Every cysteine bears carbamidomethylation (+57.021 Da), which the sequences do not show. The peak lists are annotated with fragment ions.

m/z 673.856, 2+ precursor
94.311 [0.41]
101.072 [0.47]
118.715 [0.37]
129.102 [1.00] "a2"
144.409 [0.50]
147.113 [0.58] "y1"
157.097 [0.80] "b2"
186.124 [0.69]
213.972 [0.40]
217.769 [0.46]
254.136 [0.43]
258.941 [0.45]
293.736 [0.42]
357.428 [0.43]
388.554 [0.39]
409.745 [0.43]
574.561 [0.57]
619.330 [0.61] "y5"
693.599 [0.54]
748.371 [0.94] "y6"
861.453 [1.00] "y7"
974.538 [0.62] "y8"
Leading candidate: VGTDILEEEITK
Confidence in the match: almost certain, 99%
Theoretical neutral mass: 1345.6977 Da; Taxon: Sparus aurata; Observed mass: 1345.697 Da

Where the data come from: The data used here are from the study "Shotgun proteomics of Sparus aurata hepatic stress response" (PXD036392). Species: Sparus aurata. Label-free shotgun proteomics of gilthead seabream liver to characterise the hepatic stress response. Three separate trials (overcrowding, repeated net handling with air exposure, and hypoxia) each compared a control group with a challenged group in triplicate tanks, with two fish sampled per tank. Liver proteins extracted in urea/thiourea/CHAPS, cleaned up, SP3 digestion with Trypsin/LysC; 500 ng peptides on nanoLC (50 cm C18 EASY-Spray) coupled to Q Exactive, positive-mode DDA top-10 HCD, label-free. Recorded for this sample: material: liver; trial: overcrowding; time: 54 days. Proteins were digested with trypsin. The instrument in this experiment was Q Exactive.